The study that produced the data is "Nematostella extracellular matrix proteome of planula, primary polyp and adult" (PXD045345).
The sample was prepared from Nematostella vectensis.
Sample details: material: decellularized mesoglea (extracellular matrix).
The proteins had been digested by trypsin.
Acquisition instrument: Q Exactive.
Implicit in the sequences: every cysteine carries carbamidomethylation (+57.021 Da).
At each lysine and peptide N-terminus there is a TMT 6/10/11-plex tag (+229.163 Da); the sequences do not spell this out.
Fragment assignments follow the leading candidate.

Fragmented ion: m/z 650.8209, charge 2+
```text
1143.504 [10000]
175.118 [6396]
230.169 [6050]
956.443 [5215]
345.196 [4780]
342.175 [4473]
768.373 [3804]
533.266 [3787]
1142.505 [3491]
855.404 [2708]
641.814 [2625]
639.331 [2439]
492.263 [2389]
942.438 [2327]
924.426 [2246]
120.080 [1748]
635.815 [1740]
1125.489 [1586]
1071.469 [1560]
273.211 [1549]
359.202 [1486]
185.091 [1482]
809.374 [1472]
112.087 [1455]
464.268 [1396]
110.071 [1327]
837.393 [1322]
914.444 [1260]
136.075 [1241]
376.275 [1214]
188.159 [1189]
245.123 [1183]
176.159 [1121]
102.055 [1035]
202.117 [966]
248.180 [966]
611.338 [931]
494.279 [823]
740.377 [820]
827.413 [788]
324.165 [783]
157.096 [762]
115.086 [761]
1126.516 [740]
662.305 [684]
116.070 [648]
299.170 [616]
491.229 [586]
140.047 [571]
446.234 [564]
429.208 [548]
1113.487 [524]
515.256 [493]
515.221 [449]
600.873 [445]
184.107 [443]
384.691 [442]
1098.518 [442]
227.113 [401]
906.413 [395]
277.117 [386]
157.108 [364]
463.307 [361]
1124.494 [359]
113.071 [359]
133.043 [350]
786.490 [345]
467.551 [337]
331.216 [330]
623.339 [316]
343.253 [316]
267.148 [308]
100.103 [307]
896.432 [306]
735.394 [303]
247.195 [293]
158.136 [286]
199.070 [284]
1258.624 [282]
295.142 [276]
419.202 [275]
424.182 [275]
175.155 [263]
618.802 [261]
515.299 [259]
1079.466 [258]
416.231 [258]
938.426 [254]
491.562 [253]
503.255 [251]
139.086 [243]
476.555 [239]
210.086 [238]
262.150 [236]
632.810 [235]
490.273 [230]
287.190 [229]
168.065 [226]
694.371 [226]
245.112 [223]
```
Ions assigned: imm. E (102.055), imm. R-NH3 (112.087), imm. F (120.080), int. SP-CO (157.096), y1-H2O (157.108), y1 (175.118), int. SP (185.091), intact tag (230.169), y2-NH3 (245.123), y2 (262.150), int. FF-CO (267.148), int. FE (277.117), int. FF (295.142), y3-NH3 (342.175), b1 (345.196), y3 (359.202), int. FFE (424.182), y4-NH3 (429.208), y4 (446.234), a2 (464.268), b2 (492.263), y5-H2O (515.256), y5 (533.266), a3 (611.338), b3 (639.331), prec-H2O++ (641.814), y6 (662.305), a4 (740.377), b4 (768.373), y7 (809.374), a5 (827.413), b5-H2O (837.393), b5 (855.404), a6 (914.444), b6-H2O (924.426), y8-H2O (938.426), b6 (942.438), y8 (956.443), b8 (1126.516)
Call: DFFESSPSR
Confidence in the match: confident, 99%
Alternatives: nothing close
Modified residues: only the fixed ones
Error: -2.0 ppm
Protein match: Serine/threonine-protein phosphatase 4 regulatory subunit 2 (NEMVEDRAFT_v1g198399, A7RKE9)
Position in protein: 46-54
Neutral mass: 1299.627 Da